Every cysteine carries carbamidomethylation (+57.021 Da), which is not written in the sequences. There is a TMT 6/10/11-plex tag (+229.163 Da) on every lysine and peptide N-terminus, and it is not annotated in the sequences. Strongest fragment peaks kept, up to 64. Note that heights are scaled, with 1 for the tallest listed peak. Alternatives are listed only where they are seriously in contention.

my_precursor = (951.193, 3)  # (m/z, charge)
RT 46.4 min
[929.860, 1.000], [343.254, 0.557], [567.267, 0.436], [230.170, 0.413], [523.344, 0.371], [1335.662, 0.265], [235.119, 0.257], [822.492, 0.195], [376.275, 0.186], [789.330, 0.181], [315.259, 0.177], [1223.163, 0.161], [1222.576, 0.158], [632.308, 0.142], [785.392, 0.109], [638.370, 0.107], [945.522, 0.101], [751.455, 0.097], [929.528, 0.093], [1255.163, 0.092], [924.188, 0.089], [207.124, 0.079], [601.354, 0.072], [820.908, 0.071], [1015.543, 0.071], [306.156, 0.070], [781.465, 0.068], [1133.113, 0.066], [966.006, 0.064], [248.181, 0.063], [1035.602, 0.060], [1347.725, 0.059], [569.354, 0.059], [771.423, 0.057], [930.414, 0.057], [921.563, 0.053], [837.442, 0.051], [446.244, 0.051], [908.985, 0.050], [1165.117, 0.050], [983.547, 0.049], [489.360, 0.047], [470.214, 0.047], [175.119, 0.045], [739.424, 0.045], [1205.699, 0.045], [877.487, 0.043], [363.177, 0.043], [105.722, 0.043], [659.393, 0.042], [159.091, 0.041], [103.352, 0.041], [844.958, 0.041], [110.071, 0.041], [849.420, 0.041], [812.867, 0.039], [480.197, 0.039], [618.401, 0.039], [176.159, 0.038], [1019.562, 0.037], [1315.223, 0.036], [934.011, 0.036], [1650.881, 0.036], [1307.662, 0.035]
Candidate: LPM[Oxidation]EQKPNEFQNVALDFK, secure
Mods: oxidation on M3; Theoretical neutral mass: 2850.5558 Da; Matched intensity: 55%; Bonds covered: 12 of 17; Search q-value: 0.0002
Peak labels: y1 at 376.275; y2 at 523.344; y3 at 638.370; y4 at 751.455; y5 at 822.492; y6 at 921.563; y7 at 1035.602; y12 at 1650.881; y15²⁺ at 1133.113; y17²⁺ at 1255.163; b1 at 343.254; b6²⁺ at 601.354; b9²⁺ at 771.423; b10²⁺ at 844.958; b11²⁺ at 908.985; b12²⁺ at 966.006; b13²⁺ at 1015.543; b16²⁺ at 1165.117; y17-CH4SO²⁺ at 1223.163; a1 at 315.259; p-CH4SO³⁺ at 929.860; p-NH3³⁺ at 945.522; intact tag at 230.170

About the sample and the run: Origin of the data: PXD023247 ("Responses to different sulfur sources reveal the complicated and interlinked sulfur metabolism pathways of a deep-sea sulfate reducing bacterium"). The material is from Oceanidesulfovibrio marinus. The sample: run type: fraction series; strain: CS1; material: cells. Peptides were generated by digestion with trypsin. Fragmentation was carried out by HCD, with Q Exactive Plus as the instrument.